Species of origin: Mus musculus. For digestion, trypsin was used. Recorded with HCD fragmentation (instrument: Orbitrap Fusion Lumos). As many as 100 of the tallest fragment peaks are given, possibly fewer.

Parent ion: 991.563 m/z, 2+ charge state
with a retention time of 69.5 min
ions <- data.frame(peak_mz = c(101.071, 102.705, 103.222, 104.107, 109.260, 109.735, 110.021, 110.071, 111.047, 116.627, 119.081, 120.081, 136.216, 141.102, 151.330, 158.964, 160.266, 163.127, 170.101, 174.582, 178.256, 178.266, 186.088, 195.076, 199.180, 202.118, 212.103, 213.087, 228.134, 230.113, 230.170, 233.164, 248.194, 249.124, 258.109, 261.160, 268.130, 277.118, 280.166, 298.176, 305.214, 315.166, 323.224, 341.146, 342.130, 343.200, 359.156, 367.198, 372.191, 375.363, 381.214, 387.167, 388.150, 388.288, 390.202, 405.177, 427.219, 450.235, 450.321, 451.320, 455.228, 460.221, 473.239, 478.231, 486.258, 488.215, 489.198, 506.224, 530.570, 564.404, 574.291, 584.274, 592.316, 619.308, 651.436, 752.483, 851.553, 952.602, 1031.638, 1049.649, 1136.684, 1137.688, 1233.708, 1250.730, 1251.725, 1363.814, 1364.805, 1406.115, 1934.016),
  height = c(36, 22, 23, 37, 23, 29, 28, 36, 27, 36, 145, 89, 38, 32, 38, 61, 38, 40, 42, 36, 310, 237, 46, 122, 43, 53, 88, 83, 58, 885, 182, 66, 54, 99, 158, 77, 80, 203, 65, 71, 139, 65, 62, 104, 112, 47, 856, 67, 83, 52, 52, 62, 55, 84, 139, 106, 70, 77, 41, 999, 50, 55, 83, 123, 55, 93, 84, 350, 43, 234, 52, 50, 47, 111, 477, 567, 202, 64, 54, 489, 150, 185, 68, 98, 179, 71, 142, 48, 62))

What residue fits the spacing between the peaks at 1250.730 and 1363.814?
The difference is 113.084, which corresponds to leucine or isoleucine (L/I), residue mass 113.084.

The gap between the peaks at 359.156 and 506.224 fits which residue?
The match is phenylalanine (F): gap 147.068, residue mass 147.068.

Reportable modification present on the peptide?
Yep: a TMTpro tag on K15.

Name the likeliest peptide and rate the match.
1. TQEFILNSPTVTSIK[TMTpro]: confident

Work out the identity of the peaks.
immonium Q (101.07); immonium F (120.08); a(2) (202.12); b(2)-H2O (212.10); b(2)-NH3 (213.09); int(LN) (228.13); b(2) (230.11); int(FI-CO) (233.16); int(EF-CO) (249.12); int(QE) (258.11); int(FI) (261.16); int(EF) (277.12); int(PTV-H2O) (280.17); int(PTV) (298.18); whole tag (305.21); int(LNS) (315.17); b(3)-H2O (341.15); b(3)-NH3 (342.13); b(3) (359.16); int(EFI-H2O) (372.19); int(QEF-H2O) (387.17); int(EFI) (390.20); int(QEF) (405.18); y(1) (451.32); a(4) (478.23); int(PTVTS) (486.26); b(4)-H2O (488.22); b(4)-NH3 (489.20); b(4) (506.22); y(2) (564.40); b(5) (619.31); y(3) (651.44); y(4) (752.48); y(5) (851.55); y(6) (952.60); y(7)-H2O (1031.64); y(7) (1049.65); y(8) (1136.68); y(8) isotope (1137.69); y(9)-NH3 (1233.71); y(9) (1250.73); y(10) (1363.81)

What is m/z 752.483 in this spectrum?
m/z 752.483 is labelled y(4), which refers to the last 4 residues (TSIK), charge 1+.

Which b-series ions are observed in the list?
b2, b3, b4 and b5.

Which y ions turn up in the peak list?
y1, y2, y3, y4, y5, y6, y7, y8, y9 and y10.